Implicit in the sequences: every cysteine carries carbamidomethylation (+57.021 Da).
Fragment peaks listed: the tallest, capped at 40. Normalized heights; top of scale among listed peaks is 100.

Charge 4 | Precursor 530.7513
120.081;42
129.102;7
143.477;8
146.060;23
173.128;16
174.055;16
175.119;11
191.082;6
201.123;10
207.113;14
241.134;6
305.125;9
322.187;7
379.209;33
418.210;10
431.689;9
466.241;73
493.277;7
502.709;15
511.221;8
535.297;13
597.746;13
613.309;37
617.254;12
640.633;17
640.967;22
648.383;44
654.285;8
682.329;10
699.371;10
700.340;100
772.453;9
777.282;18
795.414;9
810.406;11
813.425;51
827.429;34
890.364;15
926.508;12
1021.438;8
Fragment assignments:
175.119 → y1
322.187 → y2
379.209 → y3
466.241 → y4
613.309 → y5
700.340 → y6
813.425 → y7
926.508 → y8
617.254 → b6
777.282 → b7
890.364 → b8
502.709 → b9^2+
597.746 → b10^2+
654.285 → b11^2+
682.329 → y6-H2O
795.414 → y7-H2O
173.128 → internal-LS-CO
201.123 → internal-LS
305.125 → internal-NW[Trp->Kynurenin]
418.210 → internal-LNW[Trp->Kynurenin]
120.081 → imm F
Top candidate: GNKDSDCLNW[Trp->Kynurenin]LLSFSGFR
Probability: 90%
Mods: oxidation to kynurenine on W10; Molecular formula: C92H138N26O30S; Precursor error: -1.5 ppm; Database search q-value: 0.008; Protein's organism: Caenorhabditis elegans; Precursor neutral mass: 2118.976 Da

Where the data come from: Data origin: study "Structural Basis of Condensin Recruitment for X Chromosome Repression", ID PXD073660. The analysed material came from Caenorhabditis elegans. Recorded for this sample: treatment: BS3 cross-linking; dose: 0.5 mM BS3; extract: in-gel trypsin digest of cross-linked bands. The proteins had been digested by trypsin. Instrument used: Orbitrap Ascend.